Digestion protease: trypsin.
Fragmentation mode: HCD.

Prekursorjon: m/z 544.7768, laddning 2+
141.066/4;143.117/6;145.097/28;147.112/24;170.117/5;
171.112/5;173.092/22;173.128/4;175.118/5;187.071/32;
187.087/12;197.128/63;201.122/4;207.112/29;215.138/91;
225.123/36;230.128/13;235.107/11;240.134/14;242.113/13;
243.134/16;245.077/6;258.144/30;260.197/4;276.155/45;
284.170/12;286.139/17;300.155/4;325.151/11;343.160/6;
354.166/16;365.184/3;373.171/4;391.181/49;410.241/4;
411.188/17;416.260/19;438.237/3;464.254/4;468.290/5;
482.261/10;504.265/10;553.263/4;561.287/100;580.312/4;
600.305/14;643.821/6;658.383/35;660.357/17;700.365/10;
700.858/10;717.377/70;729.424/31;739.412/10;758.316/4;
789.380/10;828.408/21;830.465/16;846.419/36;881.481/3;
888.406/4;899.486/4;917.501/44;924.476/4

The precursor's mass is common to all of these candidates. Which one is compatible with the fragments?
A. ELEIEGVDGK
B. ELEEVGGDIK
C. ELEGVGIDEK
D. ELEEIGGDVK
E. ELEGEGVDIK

Final answer: C, ELEGVGIDEK.

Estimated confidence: very strong
Annotated peaks:
- 143.117: internal-GI-CO
- 147.112: y1
- 171.112: internal-GI
- 187.071: internal-EG
- 215.138: a2
- 225.123: b2-H2O
- 243.134: b2
- 245.077: internal-DE
- 258.144: y2-H2O
- 276.155: y2
- 286.139: internal-EGV
- 300.155: internal-LEG
- 343.160: internal-EGVG
- 354.166: b3-H2O
- 373.171: y3-H2O
- 391.181: y3
- 411.188: b4-H2O
- 504.265: y4
- 561.287: y5
- 660.357: y6
- 717.377: y7
- 828.408: y8-H2O
- 846.419: y8
Likely interfering peptide: TASTALEGIAR, 2+, precursor 545.30. Ions: b2 173.092, y1 175.118, y4 416.260, y6 658.383, y7 729.424, y9 917.501